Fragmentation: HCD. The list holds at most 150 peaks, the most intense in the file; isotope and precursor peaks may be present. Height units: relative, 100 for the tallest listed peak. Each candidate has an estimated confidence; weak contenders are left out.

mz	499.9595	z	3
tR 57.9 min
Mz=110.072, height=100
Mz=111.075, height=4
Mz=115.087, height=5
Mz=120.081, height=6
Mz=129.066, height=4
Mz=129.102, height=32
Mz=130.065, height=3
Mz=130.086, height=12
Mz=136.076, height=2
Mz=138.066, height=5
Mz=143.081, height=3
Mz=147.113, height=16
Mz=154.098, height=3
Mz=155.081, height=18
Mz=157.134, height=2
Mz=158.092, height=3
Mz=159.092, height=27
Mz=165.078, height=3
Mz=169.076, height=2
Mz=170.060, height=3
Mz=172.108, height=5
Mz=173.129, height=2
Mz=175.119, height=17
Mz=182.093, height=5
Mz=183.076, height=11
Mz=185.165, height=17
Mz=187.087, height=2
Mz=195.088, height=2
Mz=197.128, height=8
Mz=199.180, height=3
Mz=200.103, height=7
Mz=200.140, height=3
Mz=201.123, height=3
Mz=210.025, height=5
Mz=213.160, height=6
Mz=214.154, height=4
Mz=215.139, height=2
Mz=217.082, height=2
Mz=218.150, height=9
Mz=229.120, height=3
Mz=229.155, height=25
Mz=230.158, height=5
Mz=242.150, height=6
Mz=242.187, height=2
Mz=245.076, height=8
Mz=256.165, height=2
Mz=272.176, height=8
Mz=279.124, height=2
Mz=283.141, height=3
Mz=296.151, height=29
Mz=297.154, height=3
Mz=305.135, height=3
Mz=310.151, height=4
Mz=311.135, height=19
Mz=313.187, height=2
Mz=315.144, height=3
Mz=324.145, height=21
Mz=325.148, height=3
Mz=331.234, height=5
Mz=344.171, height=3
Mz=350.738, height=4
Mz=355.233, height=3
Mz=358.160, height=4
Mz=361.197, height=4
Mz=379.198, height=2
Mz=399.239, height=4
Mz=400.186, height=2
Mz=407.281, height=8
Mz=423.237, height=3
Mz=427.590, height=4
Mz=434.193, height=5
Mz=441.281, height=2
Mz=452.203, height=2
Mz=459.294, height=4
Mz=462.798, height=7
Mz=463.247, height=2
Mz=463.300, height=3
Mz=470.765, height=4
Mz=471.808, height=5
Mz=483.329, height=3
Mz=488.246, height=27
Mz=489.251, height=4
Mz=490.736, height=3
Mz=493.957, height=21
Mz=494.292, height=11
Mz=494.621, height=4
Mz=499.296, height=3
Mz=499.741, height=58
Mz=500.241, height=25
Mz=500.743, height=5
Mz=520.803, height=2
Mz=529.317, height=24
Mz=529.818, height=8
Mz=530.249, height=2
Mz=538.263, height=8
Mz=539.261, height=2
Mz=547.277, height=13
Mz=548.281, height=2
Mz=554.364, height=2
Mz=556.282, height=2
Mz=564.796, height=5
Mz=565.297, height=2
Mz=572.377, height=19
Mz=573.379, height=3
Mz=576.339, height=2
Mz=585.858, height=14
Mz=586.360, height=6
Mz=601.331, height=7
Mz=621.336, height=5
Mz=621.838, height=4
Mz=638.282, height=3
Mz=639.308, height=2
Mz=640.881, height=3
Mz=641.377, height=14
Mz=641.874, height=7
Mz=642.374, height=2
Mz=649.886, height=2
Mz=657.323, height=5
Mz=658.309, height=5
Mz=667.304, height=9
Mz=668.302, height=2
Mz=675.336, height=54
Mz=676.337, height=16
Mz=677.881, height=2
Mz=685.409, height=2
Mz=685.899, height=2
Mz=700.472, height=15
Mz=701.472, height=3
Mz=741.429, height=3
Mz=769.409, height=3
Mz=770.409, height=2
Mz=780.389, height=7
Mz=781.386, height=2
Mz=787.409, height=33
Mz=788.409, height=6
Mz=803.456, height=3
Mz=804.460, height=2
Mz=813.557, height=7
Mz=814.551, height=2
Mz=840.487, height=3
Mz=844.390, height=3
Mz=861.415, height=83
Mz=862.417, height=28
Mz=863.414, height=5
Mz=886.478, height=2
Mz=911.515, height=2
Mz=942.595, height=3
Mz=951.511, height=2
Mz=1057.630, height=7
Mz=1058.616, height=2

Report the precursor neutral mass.
(m/z − 1.00728) × 3 = 1496.857 Da.

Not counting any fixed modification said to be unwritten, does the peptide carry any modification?
None.

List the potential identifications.
QAQIDELKLQLAK
Match confidence: near certain, 99%
Other possibilities: none found

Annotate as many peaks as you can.
129.102 y1-H2O | 130.086 y1-NH3 | 147.113 y1 | 172.108 a2 | 182.093 b2-H2O | 183.076 b2-NH3 | 200.103 b2 | 200.140 y2-H2O | 201.123 y2-NH3 | 218.150 y2 | 310.151 b3-H2O | 311.135 b3-NH3 | 313.187 internal AQI | 331.234 y3 | 350.738 y6^2+ | 355.233 internal LQL | 358.160 internal IDE | 407.281 y7^2+ | 423.237 b4-H2O | 441.281 y4-H2O | 459.294 y4 | 462.798 y8-H2O^2+ | 463.300 y8-H2O^2+ iso1 | 471.808 y8^2+ | 483.329 internal LKLQ | 493.957 p-H2O^3+ | 494.292 p-H2O^3+ iso1 | 520.803 y9-NH3^2+ | 529.317 y9^2+ | 529.818 y9^2+ iso1 | 538.263 b5-H2O | 572.377 y5 | 573.379 y5 iso1 | 585.858 y10^2+ | 586.360 y10^2+ iso1 | 640.881 y11-H2O^2+ | 641.377 y11-NH3^2+ | 641.874 y11-NH3^2+ iso1 | 642.374 y11-NH3^2+ iso2 | 649.886 y11^2+ | 667.304 b6-H2O | 668.302 b6-H2O iso1 | 685.409 y12^2+ | 700.472 y6 | 701.472 y6 iso1 | 780.389 b7-H2O | 781.386 b7-H2O iso1 | 813.557 y7 | 942.595 y8 | 1057.630 y9

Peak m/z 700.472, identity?
m/z 700.472 is assigned as y6, that is, the last 6 residues (KLQLAK), charge 1+.

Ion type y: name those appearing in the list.
y1, y2, y3, y4, y5, y6, y7, y8, y9, y10, y11 and y12.